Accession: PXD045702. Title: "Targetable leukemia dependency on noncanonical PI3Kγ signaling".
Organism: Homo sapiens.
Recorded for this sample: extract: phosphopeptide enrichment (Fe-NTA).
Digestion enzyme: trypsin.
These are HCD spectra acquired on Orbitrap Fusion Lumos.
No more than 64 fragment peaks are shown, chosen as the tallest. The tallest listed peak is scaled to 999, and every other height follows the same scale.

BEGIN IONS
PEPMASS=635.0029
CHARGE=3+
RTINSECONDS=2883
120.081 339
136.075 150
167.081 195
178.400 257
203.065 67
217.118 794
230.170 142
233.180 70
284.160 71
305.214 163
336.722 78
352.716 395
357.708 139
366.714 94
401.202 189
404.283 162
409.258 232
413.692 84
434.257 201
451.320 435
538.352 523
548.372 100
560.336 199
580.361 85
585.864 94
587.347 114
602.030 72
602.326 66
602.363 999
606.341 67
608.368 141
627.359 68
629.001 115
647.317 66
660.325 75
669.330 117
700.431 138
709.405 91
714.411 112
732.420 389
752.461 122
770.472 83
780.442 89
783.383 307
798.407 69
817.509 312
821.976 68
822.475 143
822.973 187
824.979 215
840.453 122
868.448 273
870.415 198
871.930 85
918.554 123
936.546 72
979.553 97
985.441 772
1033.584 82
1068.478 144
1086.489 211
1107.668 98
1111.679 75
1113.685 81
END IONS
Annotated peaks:
mz,ion
451.320,y1 +K[TMTpro]
538.352,y2 +S
352.716,y4++ +S[Dehydrated]P
817.509,y5 +L
409.258,y5++
918.554,y6 +T
1033.584,y7 +D
434.257,b1 +[TMTpro]-E
783.383,b4 +SDF
870.415,b5 +S
985.441,b6 +D
1086.489,b7 +T
1068.478,b7-H2O
629.001,precursor-H2O+++
284.160,TLS[Dehydrated] internal
120.081,immonium F
305.214,cleaved tag
Leading candidate: [TMTpro]-ESDFSDTLS[Dehydrated]PSK[TMTpro] (good, 85%)
Molecular formula: C71[13C]14H133N15[15N]4O29 | Calculated monoisotopic mass: 1901.9868 Da | Explained intensity: 39% | Protein: Sarcolemmal membrane-associated protein (SLMAP, Q14BN4) | Position in protein: 444-455 | Species: Homo sapiens | Residues the ladder does not order: S2-F4, S9-P10